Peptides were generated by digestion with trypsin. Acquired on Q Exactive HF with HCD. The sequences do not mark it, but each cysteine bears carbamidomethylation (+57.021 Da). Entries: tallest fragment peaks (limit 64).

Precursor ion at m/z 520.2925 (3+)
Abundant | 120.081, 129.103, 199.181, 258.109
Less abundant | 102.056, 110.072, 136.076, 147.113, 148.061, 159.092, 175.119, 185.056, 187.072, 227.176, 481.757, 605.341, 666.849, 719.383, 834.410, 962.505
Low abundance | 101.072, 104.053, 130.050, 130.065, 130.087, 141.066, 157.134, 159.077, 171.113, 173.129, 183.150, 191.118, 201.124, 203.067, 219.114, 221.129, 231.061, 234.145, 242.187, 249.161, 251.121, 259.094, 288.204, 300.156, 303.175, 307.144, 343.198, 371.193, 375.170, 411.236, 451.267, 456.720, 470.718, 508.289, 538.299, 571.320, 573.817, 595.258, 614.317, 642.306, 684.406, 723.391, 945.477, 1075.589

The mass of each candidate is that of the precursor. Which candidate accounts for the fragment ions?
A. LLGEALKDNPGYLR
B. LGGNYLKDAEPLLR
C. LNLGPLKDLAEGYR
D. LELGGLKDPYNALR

Option A.

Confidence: very strong, 99%
Fragment annotation: 102.056 -> imm. E, 136.076 -> imm. Y, 159.077 -> internal-GE-CO, 171.113 -> internal-LG, 175.119 -> y1, 187.072 -> internal-GE, 199.181 -> a2, 227.176 -> b2, 242.187 -> internal-LK, 258.109 -> internal-GEA, 288.204 -> y2, 300.156 -> internal-LGE, 303.175 -> y5(2+), 371.193 -> internal-LGEA, 451.267 -> y3, 481.757 -> y8(2+), 508.289 -> y4, 538.299 -> y9(2+), 573.817 -> y10(2+), 605.341 -> y5, 666.849 -> y12(2+), 719.383 -> y6, 723.391 -> y13(2+), 834.410 -> y7, 945.477 -> y8-NH3, 962.505 -> y8, 1075.589 -> y9